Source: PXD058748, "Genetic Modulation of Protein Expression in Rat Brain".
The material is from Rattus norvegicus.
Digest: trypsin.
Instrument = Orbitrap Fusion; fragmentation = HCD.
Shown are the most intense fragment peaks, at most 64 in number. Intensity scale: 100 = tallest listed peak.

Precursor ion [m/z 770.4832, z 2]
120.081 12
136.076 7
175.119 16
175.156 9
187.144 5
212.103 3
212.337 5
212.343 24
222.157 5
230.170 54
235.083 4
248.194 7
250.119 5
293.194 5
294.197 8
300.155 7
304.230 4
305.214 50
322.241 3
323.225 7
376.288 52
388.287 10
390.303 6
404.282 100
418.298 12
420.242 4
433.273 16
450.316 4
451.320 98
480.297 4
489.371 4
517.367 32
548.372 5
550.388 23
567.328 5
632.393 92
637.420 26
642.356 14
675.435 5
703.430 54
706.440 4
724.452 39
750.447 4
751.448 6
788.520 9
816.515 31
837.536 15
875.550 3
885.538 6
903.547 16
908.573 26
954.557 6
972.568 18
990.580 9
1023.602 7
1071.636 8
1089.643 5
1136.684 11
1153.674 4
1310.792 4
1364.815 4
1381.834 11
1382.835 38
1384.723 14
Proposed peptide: (tmtpro)-VLDALSSVK(tmtpro) (99%)
Modified residues: a TMTpro tag on the N-terminus and a TMTpro tag on K9; Calculated monoisotopic mass: 1538.9529 Da; Precursor error: -0.7 ppm; Explained intensity: 68%; Bonds covered: 8 of 8; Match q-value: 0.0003; From protein: Carbonic anhydrase 1 (Ca1, B0BNN3); Location: 161-169; Protein's organism: Rattus norvegicus; Neutral mass: 1538.952 Da; Order not shown by the fragments: none
Fragment annotation: 300.155: int. LDA; 305.214: cleaved tag; 376.288: a1; 404.282: b1; 451.320: y1; 489.371: a2; 517.367: b2; 550.388: y2; 632.393: b3; 637.420: y3; 675.435: a4; 703.430: b4; 706.440: y4-H2O; 724.452: y4; 788.520: a5; 816.515: b5; 837.536: y5; 875.550: a6; 885.538: b6-H2O; 903.547: b6; 908.573: y6; 972.568: b7-H2O; 990.580: b7; 1023.602: y7; 1071.636: b8-H2O; 1089.643: b8; 1136.684: y8